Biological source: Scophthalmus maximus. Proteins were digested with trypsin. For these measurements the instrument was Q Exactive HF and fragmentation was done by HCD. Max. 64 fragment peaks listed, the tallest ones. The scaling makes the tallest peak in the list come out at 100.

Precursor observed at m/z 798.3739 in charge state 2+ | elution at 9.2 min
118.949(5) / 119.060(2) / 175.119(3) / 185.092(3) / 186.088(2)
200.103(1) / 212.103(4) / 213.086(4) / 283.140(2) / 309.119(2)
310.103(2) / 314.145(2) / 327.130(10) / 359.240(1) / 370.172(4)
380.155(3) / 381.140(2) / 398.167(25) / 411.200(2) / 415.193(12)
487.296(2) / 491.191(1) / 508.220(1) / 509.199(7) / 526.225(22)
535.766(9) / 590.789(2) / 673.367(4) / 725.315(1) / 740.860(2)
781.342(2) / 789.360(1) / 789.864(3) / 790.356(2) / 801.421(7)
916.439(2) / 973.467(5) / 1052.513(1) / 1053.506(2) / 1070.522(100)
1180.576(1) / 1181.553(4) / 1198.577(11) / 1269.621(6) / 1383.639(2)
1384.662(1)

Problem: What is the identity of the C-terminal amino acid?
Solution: Arginine (R)

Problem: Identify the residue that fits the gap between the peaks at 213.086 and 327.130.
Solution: gap=114.044; residue=asparagine (N); residue mass=114.043

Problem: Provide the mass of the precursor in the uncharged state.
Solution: First m/z − 1.00728, then × 2: 1594.733 Da.

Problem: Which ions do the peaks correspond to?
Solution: y1 175.119, a2 185.092, int(NA) 186.088, int(AQ) 200.103, int(PN) 212.103, b2 213.086, int(PNA) 283.140, b3-H2O 309.119, b3-NH3 310.103, int(NAQ) 314.145, b3 327.130, y3 359.240, a4 370.172, b4-H2O 380.155, b4-NH3 381.140, b4 398.167, int(PNAQ) 411.200, y4 487.296, b5-H2O 508.220, b5-NH3 509.199, b5 526.225, y10++ 535.766, y11-H2O++ 590.789, y6 673.367, y14++ 740.860, precursor-H2O++ 789.360, precursor-NH3++ 789.864, y7 801.421, y8 916.439, y9 973.467, y10-H2O 1052.513, y10-NH3 1053.506, y10 1070.522, y11-H2O 1180.576, y11-NH3 1181.553, y11 1198.577, y12 1269.621

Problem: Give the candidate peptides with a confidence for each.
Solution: DPNAQPGDQGEQAIR (very strong, 99%)

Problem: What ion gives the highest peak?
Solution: m/z 1070.522 is identified as y10, representing the last 10 residues (PGDQGEQAIR), charge 1+.

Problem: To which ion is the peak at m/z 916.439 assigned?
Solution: m/z 916.439 is assigned as y8, that is, the last 8 residues (DQGEQAIR), charge 1+.